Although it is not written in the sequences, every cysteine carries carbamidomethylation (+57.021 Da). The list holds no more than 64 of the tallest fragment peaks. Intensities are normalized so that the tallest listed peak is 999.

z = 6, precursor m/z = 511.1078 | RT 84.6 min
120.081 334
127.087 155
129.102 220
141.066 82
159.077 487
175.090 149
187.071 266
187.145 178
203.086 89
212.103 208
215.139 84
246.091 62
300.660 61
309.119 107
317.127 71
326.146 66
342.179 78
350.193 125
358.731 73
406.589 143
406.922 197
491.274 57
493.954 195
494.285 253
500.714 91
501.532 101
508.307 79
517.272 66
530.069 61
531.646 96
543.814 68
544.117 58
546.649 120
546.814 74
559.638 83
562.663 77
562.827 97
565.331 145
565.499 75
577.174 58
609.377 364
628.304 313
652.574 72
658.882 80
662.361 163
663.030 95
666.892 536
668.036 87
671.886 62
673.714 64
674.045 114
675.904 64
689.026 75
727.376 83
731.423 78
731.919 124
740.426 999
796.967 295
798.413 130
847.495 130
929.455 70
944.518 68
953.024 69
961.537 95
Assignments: 609.38 (y_10²⁺), 406.59 (y_10³⁺), 666.89 (y_11²⁺), 740.43 (y_12²⁺), 493.95 (y_12³⁺), 796.97 (y_13²⁺), 531.65 (y_13³⁺), 847.50 (y_14²⁺), 565.33 (y_14³⁺), 961.54 (y_16²⁺), 673.71 (y_17³⁺), 187.07 (b_2), 628.30 (b_6), 727.38 (b_7), 798.41 (b_8), 929.46 (b_9), 731.42 (y_6-H2O), 731.92 (y_12-NH3²⁺), 953.02 (y_16-NH3²⁺), 159.08 (a_2), 175.09 (internal AM-CO), 187.15 (internal TI-CO), 203.09 (internal AM), 212.10 (internal NP), 215.14 (internal TI), 246.09 (internal MN), 317.13 (internal AMN), 326.15 (internal NPN), 342.18 (internal NQV), 120.08 (imm F), 406.92 (y_10³⁺ 13C), 494.29 (y_12³⁺ 13C), 674.05 (y_17³⁺ 13C)
Likeliest peptide: DAAKNQVAMNPNNTIFDAKRLIGRKFE
Assignment confidence: 0.90
Chemical formula: C133H217N41O40S
Mass error: +3.4 ppm
Explained intensity: 70%
Bond coverage: 12 of 26
Neutral mass: 3060.603 Da

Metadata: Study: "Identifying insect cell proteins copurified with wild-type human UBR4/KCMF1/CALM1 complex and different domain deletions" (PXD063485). The sample derives from Trichoplusia ni. Complexes overexpressed in High Five cells, purified by HisTrap and size-exclusion chromatography; in-solution urea denaturation, DTT/IAA, digestion with trypsin, LysC or AspN (semi-specific N-terminal search); Orbitrap Exploris 480. Experimental condition: strain: High Five cells; material: purified recombinant human UBR4/KCMF1/CALM1 complex with copurified insect proteins; extract: HisTrap affinity and size-exclusion purification. Digestion was done with Asp-N. Instrument: Orbitrap Exploris 480; fragmentation: HCD.